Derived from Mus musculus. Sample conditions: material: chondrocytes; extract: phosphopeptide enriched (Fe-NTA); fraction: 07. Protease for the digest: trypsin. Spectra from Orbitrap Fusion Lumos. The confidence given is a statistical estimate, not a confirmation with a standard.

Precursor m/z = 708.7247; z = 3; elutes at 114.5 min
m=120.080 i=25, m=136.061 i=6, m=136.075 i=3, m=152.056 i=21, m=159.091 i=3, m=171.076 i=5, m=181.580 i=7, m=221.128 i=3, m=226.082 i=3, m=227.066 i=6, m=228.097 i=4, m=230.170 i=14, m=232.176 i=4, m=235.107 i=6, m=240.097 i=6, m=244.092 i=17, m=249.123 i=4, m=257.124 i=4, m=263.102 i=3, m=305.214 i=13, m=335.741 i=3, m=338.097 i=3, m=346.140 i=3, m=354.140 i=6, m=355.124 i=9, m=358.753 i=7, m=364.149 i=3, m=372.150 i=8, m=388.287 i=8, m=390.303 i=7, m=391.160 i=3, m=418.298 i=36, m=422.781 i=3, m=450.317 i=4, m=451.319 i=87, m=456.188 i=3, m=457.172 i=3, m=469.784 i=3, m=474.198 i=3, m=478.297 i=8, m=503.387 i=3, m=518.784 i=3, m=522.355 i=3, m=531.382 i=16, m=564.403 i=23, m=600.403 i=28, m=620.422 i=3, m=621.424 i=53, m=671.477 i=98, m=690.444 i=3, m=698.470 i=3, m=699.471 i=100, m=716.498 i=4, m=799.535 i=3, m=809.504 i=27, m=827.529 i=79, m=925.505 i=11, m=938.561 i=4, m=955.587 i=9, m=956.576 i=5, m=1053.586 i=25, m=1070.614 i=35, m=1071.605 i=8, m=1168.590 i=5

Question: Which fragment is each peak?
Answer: 120.08 F immonium | 221.13 internal FT-CO | 235.11 internal DF-CO | 244.09 internal QD | 249.12 internal FT | 257.12 internal QQ | 263.10 internal DF | 305.21 cleaved tag | 346.14 internal DFT-H2O | 364.15 internal DFT | 372.15 internal QQD | 390.30 a1 | 391.16 internal QDF | 418.30 b1 | 451.32 y1 | 469.78 y6-H2O++ | 503.39 a2 | 531.38 b2 | 564.40 y2 | 600.40 b3-H3PO4 | 621.42 y3 | 690.44 y4-H2O | 699.47 b4-H3PO4 | 809.50 y5 | 827.53 b5-H3PO4 | 925.51 b5 | 938.56 y6-H2O | 955.59 b6-H3PO4 | 956.58 y6 | 1070.61 b7-H3PO4 | 1071.61 y7 | 1168.59 b7

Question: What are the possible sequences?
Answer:
1. (tmtpro)-LLS(ph)VQQDFTSGLK(tmtpro) (99%)

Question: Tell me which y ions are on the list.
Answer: y1, y2, y3, y5, y6 and y7.